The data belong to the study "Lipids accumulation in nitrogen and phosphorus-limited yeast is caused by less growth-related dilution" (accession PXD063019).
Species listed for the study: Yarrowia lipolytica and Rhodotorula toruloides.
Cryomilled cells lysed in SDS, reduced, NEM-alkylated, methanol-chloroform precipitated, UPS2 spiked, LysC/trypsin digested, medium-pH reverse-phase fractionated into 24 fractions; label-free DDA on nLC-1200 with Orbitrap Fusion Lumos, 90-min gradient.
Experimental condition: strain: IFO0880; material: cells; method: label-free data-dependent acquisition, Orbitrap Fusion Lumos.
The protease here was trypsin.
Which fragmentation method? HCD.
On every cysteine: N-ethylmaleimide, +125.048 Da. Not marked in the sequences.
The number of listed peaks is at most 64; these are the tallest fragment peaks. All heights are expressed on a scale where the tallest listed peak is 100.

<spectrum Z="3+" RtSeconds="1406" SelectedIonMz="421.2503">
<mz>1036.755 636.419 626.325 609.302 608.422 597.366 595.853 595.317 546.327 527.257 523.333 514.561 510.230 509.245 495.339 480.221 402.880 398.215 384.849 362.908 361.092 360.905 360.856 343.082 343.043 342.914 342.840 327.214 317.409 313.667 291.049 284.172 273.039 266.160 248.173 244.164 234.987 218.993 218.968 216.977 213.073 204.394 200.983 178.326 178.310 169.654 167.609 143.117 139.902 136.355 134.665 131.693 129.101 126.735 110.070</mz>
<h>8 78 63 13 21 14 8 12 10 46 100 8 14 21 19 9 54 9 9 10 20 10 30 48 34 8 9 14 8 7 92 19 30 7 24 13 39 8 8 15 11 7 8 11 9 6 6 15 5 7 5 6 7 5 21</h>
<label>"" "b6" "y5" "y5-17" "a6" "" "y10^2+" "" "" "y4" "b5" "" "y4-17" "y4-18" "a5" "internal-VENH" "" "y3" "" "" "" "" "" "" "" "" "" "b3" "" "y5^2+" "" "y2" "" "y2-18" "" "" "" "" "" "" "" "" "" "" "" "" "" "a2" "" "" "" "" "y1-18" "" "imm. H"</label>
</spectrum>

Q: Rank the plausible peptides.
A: AVRPVLVENHK 99%

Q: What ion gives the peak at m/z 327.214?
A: For m/z 327.214, the assignment is b3: the first 3 residues (AVR), charge 1+.